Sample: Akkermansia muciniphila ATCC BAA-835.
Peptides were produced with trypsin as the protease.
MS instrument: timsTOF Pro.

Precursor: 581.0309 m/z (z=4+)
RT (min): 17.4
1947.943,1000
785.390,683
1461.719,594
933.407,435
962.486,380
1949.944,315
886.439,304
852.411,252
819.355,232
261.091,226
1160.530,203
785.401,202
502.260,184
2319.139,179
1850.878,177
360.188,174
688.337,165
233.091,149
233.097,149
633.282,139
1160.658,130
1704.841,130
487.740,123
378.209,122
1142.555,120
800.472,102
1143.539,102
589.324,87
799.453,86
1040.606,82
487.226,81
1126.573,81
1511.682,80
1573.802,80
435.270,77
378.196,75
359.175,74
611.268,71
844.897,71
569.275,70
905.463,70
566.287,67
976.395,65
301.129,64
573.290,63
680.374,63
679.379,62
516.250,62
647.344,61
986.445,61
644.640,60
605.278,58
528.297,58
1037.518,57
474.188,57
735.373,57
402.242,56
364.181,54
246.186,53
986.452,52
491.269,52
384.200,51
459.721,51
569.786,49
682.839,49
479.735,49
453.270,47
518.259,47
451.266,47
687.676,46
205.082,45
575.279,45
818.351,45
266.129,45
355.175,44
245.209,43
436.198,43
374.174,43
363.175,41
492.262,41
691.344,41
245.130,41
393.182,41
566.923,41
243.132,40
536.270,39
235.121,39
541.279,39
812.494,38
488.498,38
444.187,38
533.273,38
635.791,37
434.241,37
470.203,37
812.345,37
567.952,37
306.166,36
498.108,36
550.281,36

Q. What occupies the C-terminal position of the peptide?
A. Arginine (R).

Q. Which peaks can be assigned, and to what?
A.
- y3 +YIR, 451.27
- y4 +D, 566.29
- y5 +L, 679.38
- y7 +PE, 905.46
- y8 +G, 962.49
- y9²⁺ +H, 550.28
- y11²⁺ +HQ, 682.84
- y12 +P, 1461.72
- y14²⁺ +NQ, 852.41
- y15 +F, 1850.88
- y16 +P, 1947.94
- y16⁴⁺, 487.74
- y17³⁺ +I, 687.68
- b2 +ME, 261.09
- b3 +I, 374.17
- y3-NH3, 434.24
- y9-H2O²⁺, 541.28
- a2, 233.10
- int QPH, 363.18
- int PFNQ, 487.23

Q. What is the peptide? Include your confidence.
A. MEIPFNQPHQHGPELDYIR
Reliability: 0.99
Probable co-eluting peptide: LINWDDVER [z=2] - y4 518.26, y5 633.28, y6 819.36, y7 933.41